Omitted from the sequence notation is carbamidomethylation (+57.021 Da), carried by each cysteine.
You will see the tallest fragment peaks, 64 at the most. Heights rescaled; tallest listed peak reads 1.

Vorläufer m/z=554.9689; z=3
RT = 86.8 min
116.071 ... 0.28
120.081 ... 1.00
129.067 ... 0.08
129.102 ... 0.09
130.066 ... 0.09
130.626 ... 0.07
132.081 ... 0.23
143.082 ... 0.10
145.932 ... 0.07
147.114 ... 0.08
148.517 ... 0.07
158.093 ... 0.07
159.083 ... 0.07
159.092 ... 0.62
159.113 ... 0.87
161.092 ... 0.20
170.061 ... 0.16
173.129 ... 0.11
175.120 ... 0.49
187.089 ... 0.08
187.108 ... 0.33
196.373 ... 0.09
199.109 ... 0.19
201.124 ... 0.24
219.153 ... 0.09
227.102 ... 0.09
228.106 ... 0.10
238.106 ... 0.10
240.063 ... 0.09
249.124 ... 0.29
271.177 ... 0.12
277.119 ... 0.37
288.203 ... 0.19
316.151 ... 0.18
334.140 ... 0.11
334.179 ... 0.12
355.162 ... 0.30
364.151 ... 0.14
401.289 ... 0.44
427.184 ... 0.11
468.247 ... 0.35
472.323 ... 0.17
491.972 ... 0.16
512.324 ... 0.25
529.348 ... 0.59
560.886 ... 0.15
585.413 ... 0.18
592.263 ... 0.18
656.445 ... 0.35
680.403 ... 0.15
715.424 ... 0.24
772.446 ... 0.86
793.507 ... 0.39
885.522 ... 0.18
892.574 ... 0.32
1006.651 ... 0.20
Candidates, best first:
#1 SVFESLDIGWQLLR	99%
Mods: none; Calculated mass: 1661.8777 Da; Explained intensity: 58%; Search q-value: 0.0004; Order not shown by the fragments: S1-V2, E4-D7
Peak identities:
116.071 ... 0.28 <none>
120.081 ... 1.00 <imm(F)>
129.067 ... 0.08 <none>
129.102 ... 0.09 <none>
130.066 ... 0.09 <none>
130.626 ... 0.07 <none>
132.081 ... 0.23 <none>
143.082 ... 0.10 <none>
145.932 ... 0.07 <none>
147.114 ... 0.08 <none>
148.517 ... 0.07 <none>
158.093 ... 0.07 <y1-NH3+>
159.083 ... 0.07 <none>
159.092 ... 0.62 <imm(W)>
159.113 ... 0.87 <a2+>
161.092 ... 0.20 <none>
170.061 ... 0.16 <none>
173.129 ... 0.11 <int(SL-CO)>
175.120 ... 0.49 <y1+>
187.089 ... 0.08 <none>
187.108 ... 0.33 <b2+>
196.373 ... 0.09 <none>
199.109 ... 0.19 <none>
201.124 ... 0.24 <int(SL)>
219.153 ... 0.09 <none>
227.102 ... 0.09 <none>
228.106 ... 0.10 <none>
238.106 ... 0.10 <none>
240.063 ... 0.09 <none>
249.124 ... 0.29 <int(FE-CO)>
271.177 ... 0.12 <y2-NH3+>
277.119 ... 0.37 <int(FE)>
288.203 ... 0.19 <y2+>
316.151 ... 0.18 <int(SLD)>
334.140 ... 0.11 <none>
334.179 ... 0.12 <b3+>
355.162 ... 0.30 <none>
364.151 ... 0.14 <int(FES)>
401.289 ... 0.44 <y3+>
427.184 ... 0.11 <none>
468.247 ... 0.35 <none>
472.323 ... 0.17 <none>
491.972 ... 0.16 <none>
512.324 ... 0.25 <y4-NH3+>
529.348 ... 0.59 <y4+>
560.886 ... 0.15 <none>
585.413 ... 0.18 <none>
592.263 ... 0.18 <none>
656.445 ... 0.35 <none>
680.403 ... 0.15 <none>
715.424 ... 0.24 <y5+>
772.446 ... 0.86 <y6+>
793.507 ... 0.39 <none>
885.522 ... 0.18 <y7+>
892.574 ... 0.32 <none>
1006.651 ... 0.20 <none>
Likely co-fragmented peptide: STPEQLIVHALLALR [z=3] - y4+ 472.323, y5+ 585.413, y6+ 656.445, y7+ 793.507, y8+ 892.574

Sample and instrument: Digestion enzyme: trypsin. MS/MS fragmentation: HCD.